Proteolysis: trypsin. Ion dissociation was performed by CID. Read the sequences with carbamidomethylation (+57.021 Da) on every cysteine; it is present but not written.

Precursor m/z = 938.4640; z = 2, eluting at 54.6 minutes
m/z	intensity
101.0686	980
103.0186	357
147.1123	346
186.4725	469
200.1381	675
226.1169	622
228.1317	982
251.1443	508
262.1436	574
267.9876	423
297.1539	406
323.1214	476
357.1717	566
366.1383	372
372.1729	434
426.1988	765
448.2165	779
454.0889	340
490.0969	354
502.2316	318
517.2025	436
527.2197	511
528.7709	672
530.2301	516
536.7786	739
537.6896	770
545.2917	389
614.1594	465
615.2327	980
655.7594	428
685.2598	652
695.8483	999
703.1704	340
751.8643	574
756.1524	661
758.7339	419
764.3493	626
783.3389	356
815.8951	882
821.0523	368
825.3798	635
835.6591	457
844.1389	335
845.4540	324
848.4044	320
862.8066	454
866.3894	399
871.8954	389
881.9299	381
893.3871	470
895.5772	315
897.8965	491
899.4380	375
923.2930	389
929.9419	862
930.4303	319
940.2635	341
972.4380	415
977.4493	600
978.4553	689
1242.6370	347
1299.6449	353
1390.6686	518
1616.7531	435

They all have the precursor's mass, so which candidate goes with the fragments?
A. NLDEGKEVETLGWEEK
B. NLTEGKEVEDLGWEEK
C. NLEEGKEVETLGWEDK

The answer is C.

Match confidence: 90%
Fragment ions:
mz,ion
147.1123,y1
200.1381,a2
228.1317,b2
262.1436,y2
357.1717,b3
372.1729,internal LEE
695.8483,y12^2
751.8643,y13-NH3^2
783.3389,b7-NH3
815.8951,y14-H2O^2
848.4044,y7
899.4380,b8
929.9419,precursor-NH3^2
977.4493,y8
978.4553,y8 13C
1242.6370,b11
1299.6449,b12
1390.6686,y12